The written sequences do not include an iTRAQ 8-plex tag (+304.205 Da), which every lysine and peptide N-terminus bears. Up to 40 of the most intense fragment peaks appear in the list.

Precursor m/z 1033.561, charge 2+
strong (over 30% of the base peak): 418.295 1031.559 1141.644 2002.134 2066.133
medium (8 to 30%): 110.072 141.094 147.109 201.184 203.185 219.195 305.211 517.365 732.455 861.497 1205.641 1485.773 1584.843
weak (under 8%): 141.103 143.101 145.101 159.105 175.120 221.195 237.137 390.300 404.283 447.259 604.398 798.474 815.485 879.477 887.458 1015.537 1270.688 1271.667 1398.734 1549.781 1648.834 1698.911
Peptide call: IVSQEPAGTPM(+15.99)FLLSR
Conf.: 0.90
Runners-up: none found
Chemical formula: C85[13C]7H152N23[15N]O27S; Intensity explained: 53%; From protein: Desmoglein-3 (DSG3, P32926); Residues: 198-213; Observed mass: 2065.107 Da
Ions assigned:
y1: 175.120
y7: 879.477
y11: 1205.641
y14: 1549.781
y15: 1648.834
b1: 418.295
b2: 517.365
b3: 604.398
b4: 732.455
b5: 861.497
y11-CH4SO: 1141.644
y12-CH4SO: 1270.688
y13-CH4SO: 1398.734
y14-CH4SO: 1485.773
y15-CH4SO: 1584.843
a1: 390.300
precursor: 2066.133
tag ion: 305.211

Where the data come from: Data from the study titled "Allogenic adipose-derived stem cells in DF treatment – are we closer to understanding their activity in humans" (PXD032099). Organism: Homo sapiens. Proteins were cut into peptides with trypsin. Analysis was carried out on Q Exactive. Where isotope peaks gave a fragment's charge, it was converted to its singly charged m/z.